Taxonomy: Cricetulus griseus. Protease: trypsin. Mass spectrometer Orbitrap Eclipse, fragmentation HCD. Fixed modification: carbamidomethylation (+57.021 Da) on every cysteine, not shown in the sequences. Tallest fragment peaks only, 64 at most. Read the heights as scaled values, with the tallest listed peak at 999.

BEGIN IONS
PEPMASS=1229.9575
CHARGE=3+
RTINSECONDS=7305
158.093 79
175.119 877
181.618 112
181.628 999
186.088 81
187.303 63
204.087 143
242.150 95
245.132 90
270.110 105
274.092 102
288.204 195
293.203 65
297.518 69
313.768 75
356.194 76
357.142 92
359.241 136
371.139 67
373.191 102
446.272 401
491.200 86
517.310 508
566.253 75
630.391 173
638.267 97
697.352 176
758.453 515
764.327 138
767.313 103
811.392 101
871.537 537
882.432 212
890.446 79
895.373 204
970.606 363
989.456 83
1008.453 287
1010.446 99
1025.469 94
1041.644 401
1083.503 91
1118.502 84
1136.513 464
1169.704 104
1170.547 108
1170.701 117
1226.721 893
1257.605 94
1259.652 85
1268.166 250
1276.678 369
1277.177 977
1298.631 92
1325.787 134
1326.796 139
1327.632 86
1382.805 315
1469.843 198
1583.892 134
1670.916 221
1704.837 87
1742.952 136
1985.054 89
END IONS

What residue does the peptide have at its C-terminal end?
R, arginine.

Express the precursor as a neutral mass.
3686.851 Da, the result of (m/z minus 1.00728) times 3.

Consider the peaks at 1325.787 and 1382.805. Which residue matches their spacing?
The spacing comes out at 57.018. That corresponds to glycine (G), residue mass 57.021.

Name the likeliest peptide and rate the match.
MLMDFEQLQPGDSVIQNASNSGVGQAVIQIASALR - 99%

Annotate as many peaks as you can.
1277.177,y26++ isotope
1226.721,y12
175.119,y1
871.537,y8
758.453,y7
517.310,y5
1136.513,b9
446.272,y4
1041.644,y10
1276.678,y26++
970.606,y9
1382.805,y14
1008.453,b8
1268.166,y26-NH3++
1670.916,y17
895.373,b7
1469.843,y15
288.204,y2
630.391,y6
1326.796,y13 isotope
359.241,y3
1325.787,y13
1583.892,y16
1170.701,y11 isotope
270.110,int(PGD)
1169.704,y11
767.313,b6
638.267,b5
242.150,int(QL)
357.142,int(PGDS)
245.132,b2
491.200,b4
1118.502,b9-H2O
186.088,int(NA)
158.093,y1-NH3
356.194,int(IQN)

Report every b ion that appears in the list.
b2, b4, b5, b6, b7, b8 and b9.

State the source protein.
Enoyl-[acyl-carrier-protein] reductase, mitochondrial (Mecr, G3H1X7), residues 174 to 208.